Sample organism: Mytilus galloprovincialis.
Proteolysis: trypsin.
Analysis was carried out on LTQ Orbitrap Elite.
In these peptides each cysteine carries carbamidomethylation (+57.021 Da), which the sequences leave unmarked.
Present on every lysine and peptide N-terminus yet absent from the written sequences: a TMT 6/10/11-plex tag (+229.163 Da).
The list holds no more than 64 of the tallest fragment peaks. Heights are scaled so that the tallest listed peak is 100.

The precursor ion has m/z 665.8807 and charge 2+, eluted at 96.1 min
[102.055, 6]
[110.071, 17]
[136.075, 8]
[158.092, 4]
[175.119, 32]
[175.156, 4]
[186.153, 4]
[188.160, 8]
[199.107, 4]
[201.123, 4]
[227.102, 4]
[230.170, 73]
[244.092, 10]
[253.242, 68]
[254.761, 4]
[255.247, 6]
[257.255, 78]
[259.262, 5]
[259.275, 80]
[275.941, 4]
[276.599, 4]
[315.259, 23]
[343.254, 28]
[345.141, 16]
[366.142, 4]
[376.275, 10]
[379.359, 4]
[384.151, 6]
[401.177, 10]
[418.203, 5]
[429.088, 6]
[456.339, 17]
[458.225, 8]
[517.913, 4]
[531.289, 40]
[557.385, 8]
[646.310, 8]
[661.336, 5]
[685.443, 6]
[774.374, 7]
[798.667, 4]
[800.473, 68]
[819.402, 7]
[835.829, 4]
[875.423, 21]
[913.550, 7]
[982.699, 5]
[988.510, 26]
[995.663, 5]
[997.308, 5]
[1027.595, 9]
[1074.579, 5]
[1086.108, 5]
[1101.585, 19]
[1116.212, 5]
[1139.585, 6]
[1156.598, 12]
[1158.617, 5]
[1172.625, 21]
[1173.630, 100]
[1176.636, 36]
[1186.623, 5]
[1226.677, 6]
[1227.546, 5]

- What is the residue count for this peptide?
  The peptide has 9 residues.

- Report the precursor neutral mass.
  From (m/z − 1.00728) × 2 we get 1329.747 Da.

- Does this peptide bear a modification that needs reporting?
  No.

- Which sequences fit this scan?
  LITQDINER
Estimated confidence: 0.99
Alternative assignments: n/a

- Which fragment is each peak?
  102.055 = immonium E | 158.092 = y1-17 | 175.119 = y1 | 230.170 = tag ion | 315.259 = a1 | 343.254 = b1 | 345.141 = internal TQD | 401.177 = y3-17 | 418.203 = y3 | 456.339 = b2 | 458.225 = internal ITQD | 531.289 = y4 | 557.385 = b3 | 646.310 = y5 | 685.443 = b4 | 774.374 = y6 | 800.473 = b5 | 875.423 = y7 | 913.550 = b6 | 988.510 = y8 | 1027.595 = b7

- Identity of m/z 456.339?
  Identity of m/z 456.339: b2 - the first 2 residues (LI), charge 1+.

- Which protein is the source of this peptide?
  Dystonin (MGAL_10B005240, A0A8B6H9N8), residues 2805 to 2813.